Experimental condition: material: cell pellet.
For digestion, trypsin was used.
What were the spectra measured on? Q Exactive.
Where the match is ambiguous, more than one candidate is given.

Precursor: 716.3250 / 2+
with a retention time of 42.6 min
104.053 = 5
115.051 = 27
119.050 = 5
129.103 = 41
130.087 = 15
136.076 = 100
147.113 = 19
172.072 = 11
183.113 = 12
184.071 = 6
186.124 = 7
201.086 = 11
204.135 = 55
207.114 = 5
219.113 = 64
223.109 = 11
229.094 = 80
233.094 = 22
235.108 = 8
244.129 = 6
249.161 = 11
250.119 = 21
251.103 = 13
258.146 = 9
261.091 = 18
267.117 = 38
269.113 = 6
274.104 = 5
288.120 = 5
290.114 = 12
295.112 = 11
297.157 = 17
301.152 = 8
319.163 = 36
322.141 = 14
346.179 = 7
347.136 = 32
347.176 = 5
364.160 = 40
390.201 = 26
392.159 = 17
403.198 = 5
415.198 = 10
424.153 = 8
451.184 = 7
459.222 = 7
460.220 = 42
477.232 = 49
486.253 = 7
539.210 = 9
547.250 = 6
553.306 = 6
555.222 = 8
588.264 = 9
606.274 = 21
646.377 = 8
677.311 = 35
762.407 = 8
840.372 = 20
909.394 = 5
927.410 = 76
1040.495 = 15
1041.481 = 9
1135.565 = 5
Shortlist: {"GGNYLSYAESADGK": "99%"}
Modifications: none | Precursor mass error: +2.8 ppm | Bond coverage: 12 of 13 | Precursor neutral mass: 1430.635 Da | Order taken from the database: none
Fragment ions: [(147.11, "y1"), (204.14, "y2"), (319.16, "y3"), (390.20, "y4"), (477.23, "y5"), (606.27, "y6"), (677.31, "y7"), (840.37, "y8"), (927.41, "y9"), (1040.50, "y10"), (115.05, "b2"), (229.09, "b3"), (392.16, "b4"), (129.10, "y1-H2O"), (130.09, "y1-NH3"), (186.12, "y2-H2O"), (301.15, "y3-H2O"), (459.22, "y5-H2O"), (588.26, "y6-H2O"), (909.39, "y9-H2O"), (364.16, "a4"), (172.07, "GN internal"), (201.09, "AE internal"), (207.11, "YA-CO internal"), (223.11, "SY-CO internal"), (233.09, "SY-H2O internal"), (235.11, "YA internal"), (251.10, "SY internal"), (274.10, "SAD internal"), (288.12, "AES internal"), (322.14, "SYA internal"), (451.18, "SYAE internal"), (136.08, "Imm-Y")]